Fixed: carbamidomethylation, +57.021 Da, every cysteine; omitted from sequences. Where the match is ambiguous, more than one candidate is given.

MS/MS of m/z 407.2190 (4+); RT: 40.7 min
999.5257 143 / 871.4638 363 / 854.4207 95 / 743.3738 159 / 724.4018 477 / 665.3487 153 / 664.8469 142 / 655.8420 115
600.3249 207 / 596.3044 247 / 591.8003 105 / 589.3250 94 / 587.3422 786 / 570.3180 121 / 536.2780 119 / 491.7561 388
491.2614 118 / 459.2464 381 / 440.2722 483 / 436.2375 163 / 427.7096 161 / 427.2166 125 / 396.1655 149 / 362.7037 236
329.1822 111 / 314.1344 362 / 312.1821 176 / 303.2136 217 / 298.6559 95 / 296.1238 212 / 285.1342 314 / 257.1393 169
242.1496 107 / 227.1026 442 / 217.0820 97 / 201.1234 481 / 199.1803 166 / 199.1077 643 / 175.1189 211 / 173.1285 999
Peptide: VTPESLQFHFHRK
ID confidence: firm, 99%
Molecular formula: C75H112N22O19
Calculated mass: 1624.8474 Da
Error: -0.3 ppm
Share of listed intensity explained: 78%
Specificity: one end was not made by the enzyme
Order not fixed by the main ion series: V1-T2, S5-L6, R12-K13
Ions assigned: y2 at 303.2136, y3 at 440.2722, y4 at 587.3422, y5 at 724.4018, y5 2+ at 362.7037, y6 at 871.4638, y6 2+ at 436.2375, y7 at 999.5257, y9 2+ at 600.3249, y10 2+ at 664.8469, b2 at 201.1234, b4 at 427.2166, y4-NH3 at 570.3180, y7-NH3 2+ at 491.7561, y10-H2O 2+ at 655.8420, a2 at 173.1285, TP internal at 199.1077, ES internal at 217.0820, PE internal at 227.1026, LQ internal at 242.1496, FH-CO internal at 257.1393, FH internal at 285.1342, PES-H2O internal at 296.1238, PES internal at 314.1344, SLQ internal at 329.1822, y10 2+ 13C at 665.3487

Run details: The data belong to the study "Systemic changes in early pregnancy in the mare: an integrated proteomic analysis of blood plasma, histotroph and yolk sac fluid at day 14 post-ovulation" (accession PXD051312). Organism(s): Equus caballus. Plasma lysed in Na2CO3 with inhibitors, sonicated, urea/thiourea denatured, reduced (DTT), alkylated (iodoacetamide), Lys-C/trypsin digested, lipids precipitated with formic acid, desalted; processed in batches of 12; LC-MS/MS on Orbitrap (Exactive Plus / Exploris 480). The protein sample was treated with trypsin for digestion. Fragmentation | HCD.